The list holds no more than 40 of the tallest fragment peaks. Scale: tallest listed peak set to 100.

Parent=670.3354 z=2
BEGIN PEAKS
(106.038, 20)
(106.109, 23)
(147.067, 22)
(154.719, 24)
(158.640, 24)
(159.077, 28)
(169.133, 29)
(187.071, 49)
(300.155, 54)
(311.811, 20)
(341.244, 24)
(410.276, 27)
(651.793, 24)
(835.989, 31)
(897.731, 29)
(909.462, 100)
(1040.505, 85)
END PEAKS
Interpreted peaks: 159.077 is a(2), 187.071 is b(2), 300.155 is b(3), 909.462 is y(8), 1040.505 is y(9)
Candidates, best first:
1. DALMSNDSFVIK - 90%
Modified residues: none
Molecular formula: C58H94N14O20S
Mass error: +5.4 ppm
From protein: Mitotic checkpoint serine/threonine-protein kinase bub-1 (bub-1, Q21776)
Position in protein: 833-844
Taxon: Caenorhabditis elegans
Measured neutral mass: 1338.656 Da
Stretches of unproven order: D1-A2, S5-K12

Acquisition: Species sampled: Caenorhabditis elegans. Sample conditions: material: embryo extract; genotype: endogenous GFP-tagged BUB-1; treatment: GFP nanobody pull-down. The peptides result from digestion with trypsin. Acquisition was done on Q Exactive Plus.